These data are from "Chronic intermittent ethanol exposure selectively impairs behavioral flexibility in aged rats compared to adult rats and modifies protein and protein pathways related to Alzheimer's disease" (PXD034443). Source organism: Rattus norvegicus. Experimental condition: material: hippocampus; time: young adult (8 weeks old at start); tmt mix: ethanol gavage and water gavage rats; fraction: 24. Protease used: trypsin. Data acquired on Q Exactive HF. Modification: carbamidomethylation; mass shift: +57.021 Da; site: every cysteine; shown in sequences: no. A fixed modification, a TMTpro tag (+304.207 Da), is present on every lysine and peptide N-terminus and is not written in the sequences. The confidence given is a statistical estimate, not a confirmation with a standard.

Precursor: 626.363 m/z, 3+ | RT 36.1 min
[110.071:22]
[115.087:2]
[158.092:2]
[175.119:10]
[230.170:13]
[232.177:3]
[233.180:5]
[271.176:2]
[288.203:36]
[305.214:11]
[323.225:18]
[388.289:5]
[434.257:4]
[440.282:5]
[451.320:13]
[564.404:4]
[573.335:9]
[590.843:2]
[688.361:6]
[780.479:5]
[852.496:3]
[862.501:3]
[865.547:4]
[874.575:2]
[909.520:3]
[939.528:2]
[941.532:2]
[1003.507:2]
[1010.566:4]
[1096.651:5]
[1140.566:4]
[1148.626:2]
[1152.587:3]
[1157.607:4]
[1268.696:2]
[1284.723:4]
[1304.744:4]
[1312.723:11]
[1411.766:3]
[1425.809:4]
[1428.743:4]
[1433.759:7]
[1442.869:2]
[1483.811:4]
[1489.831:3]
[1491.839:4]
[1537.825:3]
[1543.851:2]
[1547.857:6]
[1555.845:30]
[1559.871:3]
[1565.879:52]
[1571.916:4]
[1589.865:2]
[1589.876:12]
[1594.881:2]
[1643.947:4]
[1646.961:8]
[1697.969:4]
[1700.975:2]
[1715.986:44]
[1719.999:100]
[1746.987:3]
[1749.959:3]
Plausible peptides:
  KHTVDDGLDIR (prob. 99%)
Modifications: only the fixed ones
Molecular formula: C69[13C]14H139N19[15N]4O25
Calculated mass: 1876.0664 Da
Intensity explained: 22%
Bond coverage: 6 of 10
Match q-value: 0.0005
From protein: Cullin-associated NEDD8-dissociated protein 1 (Cand1, P97536)
Residues: 1072-1082
Species: Rattus norvegicus
Observed mass: 1876.067 Da
Order not shown by the fragments: T3-D5, G7-D9
Labelled peaks: 110.071 = immonium H, 158.092 = y1-NH3, 175.119 = y1, 271.176 = y2-NH3, 288.203 = y2, 305.214 = tag ion, 573.335 = y5, 688.361 = y6, 874.575 = b2, 1003.507 = y9, 1140.566 = y10, 1304.744 = b6, 1589.876 = b9